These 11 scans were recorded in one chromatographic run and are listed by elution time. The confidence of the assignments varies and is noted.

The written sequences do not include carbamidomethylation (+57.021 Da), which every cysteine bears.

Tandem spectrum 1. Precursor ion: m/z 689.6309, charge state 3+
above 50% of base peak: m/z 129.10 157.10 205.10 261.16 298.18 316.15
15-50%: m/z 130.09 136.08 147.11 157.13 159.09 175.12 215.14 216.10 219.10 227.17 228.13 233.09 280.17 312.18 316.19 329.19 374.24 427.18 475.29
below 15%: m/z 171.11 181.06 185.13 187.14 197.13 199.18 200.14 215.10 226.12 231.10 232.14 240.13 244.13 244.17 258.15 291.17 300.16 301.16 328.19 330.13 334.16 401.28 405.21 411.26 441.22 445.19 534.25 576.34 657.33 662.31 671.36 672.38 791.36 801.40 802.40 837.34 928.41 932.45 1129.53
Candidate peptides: {"TMSQNLM[Oxidation]NAMHEQENGSK selected as M+1": "50%", "TMSQNLMNAM[Oxidation]HEQENGSK selected as M+1": "40%"}
Positional isomers that this scan does not fully resolve.
Labelled peaks (top candidate):
y1-18	129.10
y1-17	130.09
y1	147.11
a2	205.10
b2	233.09
y3	291.17
y4	405.21
y5	534.25
y6	662.31
y7	791.36
y8	928.41

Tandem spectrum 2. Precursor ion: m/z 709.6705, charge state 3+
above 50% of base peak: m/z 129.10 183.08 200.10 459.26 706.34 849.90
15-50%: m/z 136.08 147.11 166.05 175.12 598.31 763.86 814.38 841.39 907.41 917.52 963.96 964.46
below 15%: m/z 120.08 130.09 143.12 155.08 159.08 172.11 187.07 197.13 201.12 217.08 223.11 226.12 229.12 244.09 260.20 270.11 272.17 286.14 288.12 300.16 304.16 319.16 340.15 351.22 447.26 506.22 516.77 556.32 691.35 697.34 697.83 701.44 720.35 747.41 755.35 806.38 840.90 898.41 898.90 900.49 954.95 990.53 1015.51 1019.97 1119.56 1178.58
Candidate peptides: {"AQLDATDSEYDSEKLRER selected as M+1": "99%"}
Elemental formula: C87H140N26O36 | Explained intensity: 73%
Labelled peaks:
imm. Y	136.08
internal-DA-28	159.08
a2	172.11
y1	175.12
b2-17	183.08
internal-DA	187.07
b2	200.10
internal-LD-28	201.12
internal-TD	217.08
internal-LD	229.12
internal-DAT-18	270.11
internal-DAT	288.12
internal-LDA	300.16
y2	304.16
y5^2	351.22
y7^2	459.26
y8^2	516.77
y4-17	556.32
y9^2	598.31
y11-18^2	697.34
y11-17^2	697.83
y5	701.44
y11^2	706.34
y12-17^2	755.35
y12^2	763.86
y13^2	814.38
y14-18^2	840.90
y14-17^2	841.39
y14^2	849.90
y15-18^2	898.41
y15-17^2	898.90
y7-17	900.49
y15^2	907.41
y7	917.52
y16-18^2	954.95
y16^2	963.96
y16^2+i	964.46
y8-17	1015.51
y9-17	1178.58

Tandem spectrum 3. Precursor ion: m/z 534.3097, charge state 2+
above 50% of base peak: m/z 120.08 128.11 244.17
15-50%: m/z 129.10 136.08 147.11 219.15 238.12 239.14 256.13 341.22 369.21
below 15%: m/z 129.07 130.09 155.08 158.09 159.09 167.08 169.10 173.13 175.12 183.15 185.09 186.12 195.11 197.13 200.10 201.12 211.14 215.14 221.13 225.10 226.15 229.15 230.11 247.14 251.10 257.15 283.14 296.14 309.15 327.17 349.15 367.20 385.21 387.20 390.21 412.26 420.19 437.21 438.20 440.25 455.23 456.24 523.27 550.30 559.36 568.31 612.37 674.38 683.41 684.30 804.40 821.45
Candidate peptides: {"[Acetyl]-LTQAPSAIPK": "85%", "none of these": "15%"}
Elemental formula: C48H82N12O15 | Explained intensity: 50%
Labelled peaks:
a1	128.11
y1-18	129.10
y1-17	130.09
y1	147.11
y2-18	226.15
a2	229.15
internal-APS-18	238.12
b2-18	239.14
y2	244.17
internal-APS	256.13
b2	257.15
internal-APSA	327.17
b3-18	367.20
internal-PSAI	369.21
b3	385.21
b4	456.24
y6	612.37
y7	683.41

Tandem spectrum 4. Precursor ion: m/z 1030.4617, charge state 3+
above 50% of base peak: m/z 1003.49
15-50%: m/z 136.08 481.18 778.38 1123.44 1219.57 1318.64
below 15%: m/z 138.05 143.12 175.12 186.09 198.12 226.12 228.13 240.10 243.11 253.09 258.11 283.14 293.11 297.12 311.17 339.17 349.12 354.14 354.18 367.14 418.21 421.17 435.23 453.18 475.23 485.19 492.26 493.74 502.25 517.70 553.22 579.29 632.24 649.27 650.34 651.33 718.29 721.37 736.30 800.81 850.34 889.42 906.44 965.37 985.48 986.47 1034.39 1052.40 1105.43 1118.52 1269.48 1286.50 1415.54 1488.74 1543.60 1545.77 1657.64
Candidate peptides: {"HDNNPASNDSAYEQGGIVTDPQGAASGPYR selected as M+1": "99%"}
Elemental formula: C128H190N40O50 | Explained intensity: 93%
Labelled peaks:
imm. Y	136.08
y1	175.12
internal-QG	186.09
internal-PQ-28	198.12
internal-PQ	226.12
internal-GGI	228.13
internal-EQ-18	240.10
internal-QGG	243.11
b2	253.09
internal-EQ	258.11
internal-NPA	283.14
internal-YE	293.11
b3-18	349.12
internal-PQGA	354.18
b3	367.14
y3-17	418.21
internal-YEQ	421.17
y3	435.23
a4	453.18
y4-17	475.23
b4	481.18
y4	492.26
y10-17^2	493.74
y10^2	502.25
b10-18^2	517.70
b11-18^2	553.22
y5	579.29
b6-17	632.24
b6	649.27
b7-18	718.29
y7	721.37
b7	736.30
y8	778.38
b15^2	800.81
b8	850.34
y9-17	889.42
y9	906.44
b9	965.37
y10-18	985.48
y10-17	986.47
y10	1003.49
b10-18	1034.39
b10	1052.40
b11-18	1105.43
y11	1118.52
b11	1123.44
y12	1219.57
b12-17	1269.48
b12	1286.50
y13	1318.64
b13	1415.54
y15	1488.74
b14	1543.60
y16	1545.77
b16	1657.64

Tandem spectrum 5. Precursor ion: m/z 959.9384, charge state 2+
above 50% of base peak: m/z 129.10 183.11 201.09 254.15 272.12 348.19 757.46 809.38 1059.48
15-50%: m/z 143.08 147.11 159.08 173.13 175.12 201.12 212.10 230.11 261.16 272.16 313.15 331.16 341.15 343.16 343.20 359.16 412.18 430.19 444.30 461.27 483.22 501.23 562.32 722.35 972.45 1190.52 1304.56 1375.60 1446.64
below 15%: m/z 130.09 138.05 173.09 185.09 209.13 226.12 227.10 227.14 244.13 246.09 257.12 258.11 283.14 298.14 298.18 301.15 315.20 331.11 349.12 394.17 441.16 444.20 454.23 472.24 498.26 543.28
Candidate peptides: {"ISAAEAANMSYSCTISNK selected as M+1": "99%"}
Elemental formula: C78H128N22O30S2 | Explained intensity: 74%
Labelled peaks:
y1-18	129.10
y1-17	130.09
internal-AA	143.08
y1	147.11
internal-SA	159.08
internal-AE-28	173.09
a2	173.13
b2-18	183.11
internal-AE	201.09
b2	201.12
internal-SAA-18	212.10
internal-SAA	230.11
y2-17	244.13
internal-NM	246.09
b3-18	254.15
internal-AAN	257.12
y2	261.16
internal-AAE	272.12
b3	272.16
a4	315.20
internal-SCT-18	331.11
y3-17	331.16
internal-AAEA	343.16
b4	343.20
y3	348.19
internal-SCT	349.12
internal-SAAE	359.16
b5-18	454.23
y4	461.27
b5	472.24
b6	543.28
y5	562.32
y6	722.35
y7	809.38
y8	972.45
y9	1059.48
y10	1190.52
y11	1304.56
y12	1375.60
y13	1446.64

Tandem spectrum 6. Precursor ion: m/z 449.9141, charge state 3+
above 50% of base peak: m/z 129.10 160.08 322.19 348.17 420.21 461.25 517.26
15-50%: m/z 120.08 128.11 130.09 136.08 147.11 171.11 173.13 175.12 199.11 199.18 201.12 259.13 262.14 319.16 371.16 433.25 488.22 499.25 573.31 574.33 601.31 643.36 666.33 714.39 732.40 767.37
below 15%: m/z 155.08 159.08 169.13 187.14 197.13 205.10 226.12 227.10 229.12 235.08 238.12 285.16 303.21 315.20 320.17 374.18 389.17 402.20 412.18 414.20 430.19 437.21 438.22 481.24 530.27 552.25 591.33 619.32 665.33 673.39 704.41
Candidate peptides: {"LN[Ammonia-loss]HLLSAVPTGDK": "70%", "none of these": "30%"}
Labelled peaks:
y1-18	129.10
y1-17	130.09
y1	147.11
internal-SA	159.08
internal-VP-28	169.13
internal-AV	171.11
internal-LS-28	173.13
internal-VP	197.13
internal-PT	199.11
internal-LS	201.12
internal-N[Ammonia-loss]H	235.08
y5^2	259.13
y2	262.14
y3	319.16
a3	320.17
b3	348.17
internal-PTGD	371.16
y4-18	402.20
y4	420.21
a4	433.25
b4	461.25
y5-18	499.25
y5	517.26
b5	574.33
b6-18	643.36
a7	704.41
b7-18	714.39
b7	732.40

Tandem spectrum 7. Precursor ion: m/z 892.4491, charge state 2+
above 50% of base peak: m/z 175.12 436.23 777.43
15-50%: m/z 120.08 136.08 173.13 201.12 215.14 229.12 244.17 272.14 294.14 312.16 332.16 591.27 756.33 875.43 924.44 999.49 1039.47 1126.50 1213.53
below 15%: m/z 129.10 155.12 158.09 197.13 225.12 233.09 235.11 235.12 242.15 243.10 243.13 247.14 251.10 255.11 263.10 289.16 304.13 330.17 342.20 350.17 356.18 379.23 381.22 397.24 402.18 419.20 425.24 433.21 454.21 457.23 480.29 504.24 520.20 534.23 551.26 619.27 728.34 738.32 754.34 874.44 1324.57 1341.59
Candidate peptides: {"YSVFSSIPYGSDVHPK selected as M+1": "85%", "none of these": "15%"}
Elemental formula: C83H119N19O25 | Explained intensity: 17%
Labelled peaks:
imm. F	120.08
y1-18	129.10
imm. Y	136.08
b2-18	233.09
y2	244.17
b2	251.10
b3-18	332.16
b3	350.17
y3	381.22
y4	480.29
y9	999.49

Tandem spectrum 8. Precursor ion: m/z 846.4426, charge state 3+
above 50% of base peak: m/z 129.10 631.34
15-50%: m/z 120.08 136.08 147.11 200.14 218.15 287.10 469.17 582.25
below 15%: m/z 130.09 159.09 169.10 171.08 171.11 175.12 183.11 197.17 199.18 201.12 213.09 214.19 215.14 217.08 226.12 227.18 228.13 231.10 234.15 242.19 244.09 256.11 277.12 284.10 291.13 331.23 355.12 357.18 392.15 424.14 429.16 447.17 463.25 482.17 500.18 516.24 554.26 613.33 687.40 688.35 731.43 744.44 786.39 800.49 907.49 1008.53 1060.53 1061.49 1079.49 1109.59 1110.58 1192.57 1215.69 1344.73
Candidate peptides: {"KISETEFEDIETGEKLEQVIAK selected as M+1": "90%"}
Elemental formula: C111H182N26O41 | Explained intensity: 45%
Labelled peaks:
imm. F	120.08
y1-18	129.10
y1-17	130.09
y1	147.11
y2-18	200.14
y2-17	201.12
a2	214.19
y2	218.15
b2	242.19
y3	331.23
internal-EQV	357.18
internal-FED	392.15
internal-SETE	447.17
y6	687.40
b6	688.35
y7	800.49
b9	1079.49
b10	1192.57
y11	1215.69
y12	1344.73

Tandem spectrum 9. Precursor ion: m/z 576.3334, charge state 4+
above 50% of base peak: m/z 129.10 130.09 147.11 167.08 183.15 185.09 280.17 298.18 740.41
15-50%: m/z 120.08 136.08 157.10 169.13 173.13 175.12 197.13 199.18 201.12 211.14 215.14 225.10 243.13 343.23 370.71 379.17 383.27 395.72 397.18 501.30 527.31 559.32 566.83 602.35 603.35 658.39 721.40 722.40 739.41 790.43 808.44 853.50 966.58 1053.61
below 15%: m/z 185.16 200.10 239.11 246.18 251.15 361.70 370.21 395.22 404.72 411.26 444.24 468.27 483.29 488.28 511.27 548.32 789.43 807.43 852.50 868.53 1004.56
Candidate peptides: {"HSTGGVGDKLSLPLAPIVAANGVK selected as M+1": "85%", "none of these": "15%"}
Elemental formula: C102H173N29O31 | Explained intensity: 33%
Labelled peaks:
y1-18	129.10
y1-17	130.09
y1	147.11
b2	225.10
y2	246.18
y6^2	280.17
internal-SLP	298.18
internal-LSLP	411.26
y5	488.28
b11-18^2	511.27
y6	559.32
y12-17^2	566.83
y7	658.39
y17^2	853.50
y9	868.53

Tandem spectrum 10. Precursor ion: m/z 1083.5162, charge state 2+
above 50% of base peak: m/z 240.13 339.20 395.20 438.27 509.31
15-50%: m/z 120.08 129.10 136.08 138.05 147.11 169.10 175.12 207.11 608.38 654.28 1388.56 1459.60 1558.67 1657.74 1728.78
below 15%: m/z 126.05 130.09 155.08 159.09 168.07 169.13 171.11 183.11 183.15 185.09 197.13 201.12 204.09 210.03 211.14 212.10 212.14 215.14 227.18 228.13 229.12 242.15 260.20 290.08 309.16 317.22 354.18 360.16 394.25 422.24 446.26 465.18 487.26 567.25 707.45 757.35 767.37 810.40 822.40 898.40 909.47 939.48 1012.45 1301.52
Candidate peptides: {"[Delta:H(2)C(2)]-VNVVAVVASCENMISGDGYR": "90%"}
Explained intensity: 65%
Labelled peaks:
imm. Y	136.08
internal-VA	171.11
y1	175.12
internal-IS-18	183.11
internal-IS	201.12
a2	212.14
b2	240.13
internal-CE	290.08
b3	339.20
y3	395.20
b4	438.27
b5	509.31
y5	567.25
b6	608.38
y6	654.28
b7	707.45
y7	767.37
y8	898.40
y9	1012.45
y11	1301.52
y12	1388.56
y13	1459.60
y14	1558.67
y15	1657.74
y16	1728.78

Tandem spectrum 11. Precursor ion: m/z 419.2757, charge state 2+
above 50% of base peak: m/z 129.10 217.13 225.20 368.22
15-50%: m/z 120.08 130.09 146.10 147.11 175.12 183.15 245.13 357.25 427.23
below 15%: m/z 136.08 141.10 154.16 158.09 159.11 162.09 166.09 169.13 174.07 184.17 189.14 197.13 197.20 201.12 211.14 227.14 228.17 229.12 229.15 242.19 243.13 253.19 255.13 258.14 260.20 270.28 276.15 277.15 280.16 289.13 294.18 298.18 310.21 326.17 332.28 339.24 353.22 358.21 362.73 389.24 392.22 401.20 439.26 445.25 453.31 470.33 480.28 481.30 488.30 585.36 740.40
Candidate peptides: {"[Delta:H(2)C(2)]-ILDLPLK": "90%"}
Explained intensity: 46%
Labelled peaks:
y1-18	129.10
y1-17	130.09
y1	147.11
a2	225.20
y2-18	242.19
b2	253.19
y2	260.20
internal-DLP	326.17
y3-18	339.24
y3	357.25
b3	368.22
internal-LDLP	439.26
y4-17	453.31
y4	470.33
b4	481.30
y5	585.36

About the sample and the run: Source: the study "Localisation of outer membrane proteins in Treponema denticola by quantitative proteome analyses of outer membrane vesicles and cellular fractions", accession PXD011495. Sampled organism(s): Treponema denticola ATCC 35405. Recorded for this sample: strain: ATCC 35405. Digestion protease: trypsin. These spectra were measured on Q Exactive.